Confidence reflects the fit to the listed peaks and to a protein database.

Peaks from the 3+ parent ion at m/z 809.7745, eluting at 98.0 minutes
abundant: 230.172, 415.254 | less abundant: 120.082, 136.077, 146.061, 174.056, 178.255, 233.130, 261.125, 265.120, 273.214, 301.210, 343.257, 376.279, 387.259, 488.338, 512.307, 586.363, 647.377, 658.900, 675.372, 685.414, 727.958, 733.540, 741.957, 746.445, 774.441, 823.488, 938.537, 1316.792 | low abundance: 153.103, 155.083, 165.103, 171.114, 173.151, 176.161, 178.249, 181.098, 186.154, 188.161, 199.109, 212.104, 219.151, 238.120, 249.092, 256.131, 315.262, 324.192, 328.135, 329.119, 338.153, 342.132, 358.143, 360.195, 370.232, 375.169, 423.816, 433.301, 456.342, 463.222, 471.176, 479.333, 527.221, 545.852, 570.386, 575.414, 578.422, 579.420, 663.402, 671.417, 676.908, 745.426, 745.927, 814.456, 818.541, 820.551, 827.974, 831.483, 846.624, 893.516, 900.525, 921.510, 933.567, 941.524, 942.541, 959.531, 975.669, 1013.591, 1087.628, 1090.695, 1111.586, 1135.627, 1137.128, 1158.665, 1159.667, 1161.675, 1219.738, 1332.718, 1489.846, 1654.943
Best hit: (+229.16)-LINDEK(+229.16)PTLYPGTPTM(+15.99)Y [0.99]
Modifications: a TMT 6/10/11-plex tag on the N-terminus, a TMT 6/10/11-plex tag on K6 and oxidation on M16; Chemical formula: C105[13C]8H177N21[15N]2O33S; Calculated monoisotopic mass: 2426.2809 Da; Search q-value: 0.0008; Species: Desulfitobacterium hafniense; Neutral mass: 2426.302 Da; Termini: one end was not made by the enzyme
Assigned peaks: [(136.077, "Y immonium"), (230.172, "cleaved tag"), (265.120, "y2-CH4SO"), (315.262, "a1"), (329.119, "y2"), (343.257, "b1"), (456.342, "b2"), (463.222, "y4-CH4SO"), (527.221, "y4"), (570.386, "b3"), (586.363, "b6²⁺"), (685.414, "b4"), (741.957, "b9²⁺"), (814.456, "b5"), (823.488, "b10²⁺"), (900.525, "b12²⁺"), (942.541, "b13-NH3²⁺")]

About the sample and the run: The sample originates from Desulfitobacterium hafniense DCB-2. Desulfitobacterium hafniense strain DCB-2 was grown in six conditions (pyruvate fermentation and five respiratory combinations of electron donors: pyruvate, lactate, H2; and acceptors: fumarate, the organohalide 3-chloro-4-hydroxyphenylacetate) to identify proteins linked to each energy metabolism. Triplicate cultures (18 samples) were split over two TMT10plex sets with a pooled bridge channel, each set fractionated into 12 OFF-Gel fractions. Conditions of this sample: strain: DCB-2; material: cells; extract: OFF-Gel peptide fraction; fraction: 02. The digestion used trypsin. For these measurements the instrument was Orbitrap Fusion Lumos and fragmentation was done by HCD.